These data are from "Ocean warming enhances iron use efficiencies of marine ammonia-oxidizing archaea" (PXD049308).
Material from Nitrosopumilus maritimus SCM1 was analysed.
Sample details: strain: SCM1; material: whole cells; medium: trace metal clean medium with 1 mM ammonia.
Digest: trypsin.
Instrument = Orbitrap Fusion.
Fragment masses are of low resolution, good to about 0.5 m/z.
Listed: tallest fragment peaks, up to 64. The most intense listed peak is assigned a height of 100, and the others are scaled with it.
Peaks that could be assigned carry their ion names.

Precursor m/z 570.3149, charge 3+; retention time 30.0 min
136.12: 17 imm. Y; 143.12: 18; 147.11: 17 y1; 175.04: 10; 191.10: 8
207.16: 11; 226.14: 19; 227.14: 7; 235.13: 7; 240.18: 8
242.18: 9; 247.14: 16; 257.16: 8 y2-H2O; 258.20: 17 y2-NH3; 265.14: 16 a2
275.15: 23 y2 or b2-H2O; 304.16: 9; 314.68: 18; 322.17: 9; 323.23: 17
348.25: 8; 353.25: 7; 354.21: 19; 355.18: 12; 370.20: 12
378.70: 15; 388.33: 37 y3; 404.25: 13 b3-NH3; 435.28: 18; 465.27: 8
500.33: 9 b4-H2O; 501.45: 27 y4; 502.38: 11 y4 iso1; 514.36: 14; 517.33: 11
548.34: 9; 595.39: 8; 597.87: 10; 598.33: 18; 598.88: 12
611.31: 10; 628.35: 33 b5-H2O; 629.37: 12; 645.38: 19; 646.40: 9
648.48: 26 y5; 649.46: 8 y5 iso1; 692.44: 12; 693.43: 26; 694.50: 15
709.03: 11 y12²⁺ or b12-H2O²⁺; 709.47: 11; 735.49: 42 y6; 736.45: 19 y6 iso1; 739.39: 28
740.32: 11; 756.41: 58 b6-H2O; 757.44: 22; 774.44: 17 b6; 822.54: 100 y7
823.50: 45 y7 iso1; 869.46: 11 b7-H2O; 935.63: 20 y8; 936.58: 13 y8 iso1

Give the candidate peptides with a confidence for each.
EYKPQQISSFILQK (99%)

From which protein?
Chaperone protein DnaK (dnaK, A9A135), residues 89 to 102.

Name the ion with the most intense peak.
That's y7 at m/z 822.54, in other words the last 7 residues (SSFILQK), charge 1+.

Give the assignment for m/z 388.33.
The ion y3 accounts for m/z 388.33: the last 3 residues (LQK), charge 1+.